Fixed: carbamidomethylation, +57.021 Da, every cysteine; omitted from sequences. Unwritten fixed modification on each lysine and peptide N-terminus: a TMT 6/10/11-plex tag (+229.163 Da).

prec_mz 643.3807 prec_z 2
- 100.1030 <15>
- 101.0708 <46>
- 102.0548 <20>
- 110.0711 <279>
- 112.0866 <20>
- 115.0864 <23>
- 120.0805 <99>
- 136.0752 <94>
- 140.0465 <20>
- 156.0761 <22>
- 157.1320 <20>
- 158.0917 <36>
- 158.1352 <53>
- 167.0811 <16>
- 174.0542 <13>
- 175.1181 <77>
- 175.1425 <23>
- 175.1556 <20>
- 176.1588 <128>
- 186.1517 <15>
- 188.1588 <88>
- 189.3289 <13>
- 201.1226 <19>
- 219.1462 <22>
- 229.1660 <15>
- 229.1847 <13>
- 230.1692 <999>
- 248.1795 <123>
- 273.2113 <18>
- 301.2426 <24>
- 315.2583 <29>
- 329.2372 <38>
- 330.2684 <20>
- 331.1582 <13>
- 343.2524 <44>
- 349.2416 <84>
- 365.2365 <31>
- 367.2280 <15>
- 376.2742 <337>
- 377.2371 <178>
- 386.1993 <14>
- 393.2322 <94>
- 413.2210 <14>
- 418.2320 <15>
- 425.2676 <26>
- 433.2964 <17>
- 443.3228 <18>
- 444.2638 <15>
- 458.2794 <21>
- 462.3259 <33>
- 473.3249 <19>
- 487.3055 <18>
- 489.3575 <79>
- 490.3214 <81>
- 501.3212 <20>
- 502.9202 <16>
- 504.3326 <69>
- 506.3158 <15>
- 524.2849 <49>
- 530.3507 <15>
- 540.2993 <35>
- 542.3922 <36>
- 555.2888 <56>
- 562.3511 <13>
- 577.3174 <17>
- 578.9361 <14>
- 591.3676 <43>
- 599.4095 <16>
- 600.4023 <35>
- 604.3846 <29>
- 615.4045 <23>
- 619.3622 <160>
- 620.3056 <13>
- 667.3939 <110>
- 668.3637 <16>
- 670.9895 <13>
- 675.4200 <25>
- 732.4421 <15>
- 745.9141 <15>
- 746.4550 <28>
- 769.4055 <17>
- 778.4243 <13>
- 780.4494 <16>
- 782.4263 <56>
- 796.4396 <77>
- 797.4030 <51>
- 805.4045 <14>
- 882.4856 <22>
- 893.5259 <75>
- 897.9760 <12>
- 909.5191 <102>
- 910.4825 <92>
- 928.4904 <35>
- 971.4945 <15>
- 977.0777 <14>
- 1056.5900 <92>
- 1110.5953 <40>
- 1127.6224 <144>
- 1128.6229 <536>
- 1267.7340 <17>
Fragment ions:
ion	m/z
y1 +K	376.2742
y2 +L	489.3575
y4 +GE	675.4200
y5 +A	746.4550
y6 +F	893.5259
b1 +Y	393.2322
b2 +F	540.2993
b4 +AG	668.3637
b5 +E	797.4030
b6 +L	910.4825
a1	365.2365
a5	769.4055
a6	882.4856
imm. E	102.0548
imm. F	120.0805
imm. Y	136.0752
tag ion	230.1692
Sequence: YFAGELK
Posterior probability: 98%
PTMs: only the fixed ones
Molecular formula: C56[13C]8H98N10[15N]2O15
Calculated monoisotopic mass: 1284.7484 Da
Backbone bonds with an ion: 6 of 6
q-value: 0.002
Organism: Nematostella vectensis
Precursor neutral mass: 1284.747 Da
Order not fixed by the main ion series: none

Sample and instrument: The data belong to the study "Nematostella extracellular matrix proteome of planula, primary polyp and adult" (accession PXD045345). Organism: Nematostella vectensis. The enzyme used for digestion was trypsin. The instrument used was Q Exactive.